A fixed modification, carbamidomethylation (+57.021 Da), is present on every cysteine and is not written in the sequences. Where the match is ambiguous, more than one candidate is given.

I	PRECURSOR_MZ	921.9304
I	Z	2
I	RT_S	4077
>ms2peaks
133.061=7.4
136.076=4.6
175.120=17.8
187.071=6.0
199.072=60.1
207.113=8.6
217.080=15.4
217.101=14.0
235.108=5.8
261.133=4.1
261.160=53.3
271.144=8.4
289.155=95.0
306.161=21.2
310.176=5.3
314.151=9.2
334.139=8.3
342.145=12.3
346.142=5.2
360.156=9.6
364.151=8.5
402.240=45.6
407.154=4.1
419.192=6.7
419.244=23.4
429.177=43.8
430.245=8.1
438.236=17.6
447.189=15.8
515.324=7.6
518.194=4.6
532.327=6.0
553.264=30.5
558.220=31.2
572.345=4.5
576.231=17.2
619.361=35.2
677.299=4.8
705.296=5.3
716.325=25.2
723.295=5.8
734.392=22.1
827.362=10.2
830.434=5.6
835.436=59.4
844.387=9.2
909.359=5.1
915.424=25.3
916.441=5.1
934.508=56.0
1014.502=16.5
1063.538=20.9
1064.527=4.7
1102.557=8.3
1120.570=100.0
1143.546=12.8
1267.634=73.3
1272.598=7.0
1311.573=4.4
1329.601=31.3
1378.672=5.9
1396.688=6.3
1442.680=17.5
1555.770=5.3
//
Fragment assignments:
* 175.12 = y1
* 187.07 = int GE
* 207.11 = int FS-CO
* 235.11 = int FS
* 306.16 = y2
* 334.14 = int EFG
* 342.15 = b3-H2O
* 346.14 = int FSE-H2O
* 360.16 = b3
* 364.15 = int FSE
* 419.19 = a4
* 419.24 = y3
* 429.18 = b4-H2O
* 447.19 = b4
* 532.33 = y4
* 558.22 = b5-H2O
* 576.23 = b5
* 619.36 = y5
* 705.30 = b6-H2O
* 723.30 = b6
* 734.39 = y6
* 835.44 = y7
* 909.36 = b8
* 934.51 = y8
* 1063.54 = y9
* 1102.56 = y10-H2O
* 1120.57 = y10
* 1267.63 = y11
* 1378.67 = y12-H2O
* 1396.69 = y12
Match: (-17.03)-QTFSEFGEVTDSIIMR
ID confidence: 0.99
Other candidates: none
Modifications: cyclisation to pyroglutamate on the N-terminus
Formula: C81H123N19O28S
Share of listed intensity explained: 53%
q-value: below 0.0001
From protein: RRM domain-containing protein (FUG_LOCUS386986, A0A4U9F2H3)
Position in protein: 43-58
Taxon: Gibberella zeae
Measured neutral mass: 1841.846 Da

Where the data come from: The sample was obtained from Fusarium graminearum. The sample: extract: stress granule-enriched fraction. Protein digestion was performed with trypsin. Instrument for these spectra: Q Exactive.